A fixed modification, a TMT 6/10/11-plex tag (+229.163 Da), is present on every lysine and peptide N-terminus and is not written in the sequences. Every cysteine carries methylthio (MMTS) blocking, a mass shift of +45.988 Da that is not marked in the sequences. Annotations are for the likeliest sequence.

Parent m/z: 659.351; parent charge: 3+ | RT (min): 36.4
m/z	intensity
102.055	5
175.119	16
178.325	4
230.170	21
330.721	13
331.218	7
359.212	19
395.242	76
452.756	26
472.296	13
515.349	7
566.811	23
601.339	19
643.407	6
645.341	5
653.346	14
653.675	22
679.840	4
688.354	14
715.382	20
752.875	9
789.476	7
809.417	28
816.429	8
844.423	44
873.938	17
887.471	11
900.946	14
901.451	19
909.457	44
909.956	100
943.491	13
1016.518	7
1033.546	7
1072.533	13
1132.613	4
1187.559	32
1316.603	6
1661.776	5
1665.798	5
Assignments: {"imm. E": 102.055, "y1": 175.119, "tag ion": 230.170, "y3^2": 330.721, "a1": 331.218, "b1": 359.212, "y4^2": 395.242, "y5^2": 452.756, "b2": 472.296, "y2-NH3": 515.349, "y7^2": 566.811, "b3": 601.339, "y3-NH3": 643.407, "parent-H2O^3": 653.346, "parent-NH3^3": 653.675, "y9-NH3^2": 679.840, "y9^2": 688.354, "b4": 715.382, "y10^2": 752.875, "y4": 789.476, "y11^2": 809.417, "a5": 816.429, "b5": 844.423, "y5-NH3": 887.471, "b6": 943.491, "y6-NH3": 1016.518, "y6": 1033.546, "b7": 1072.533, "y7": 1132.613, "b8": 1187.559, "b9": 1316.603}
Best hit: ELENEVEN[Deamidated]EQKR
Probability correct: 99%
Other contenders: none found
Backbone bonds with an ion: 10 of 11
Residues whose order the peaks leave open: Q10-K11

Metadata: The origin of the sample is Mus musculus. Sample conditions: strain: C57BL/6J; material: quadriceps muscle; extract: TiO2 phosphopeptide enrichment (acetyl-lysine flow-through); sex: female; mixed groups: young, aged, aged + Corylin, pooled reference. Proteins were digested with trypsin. The data come from Orbitrap Fusion Lumos.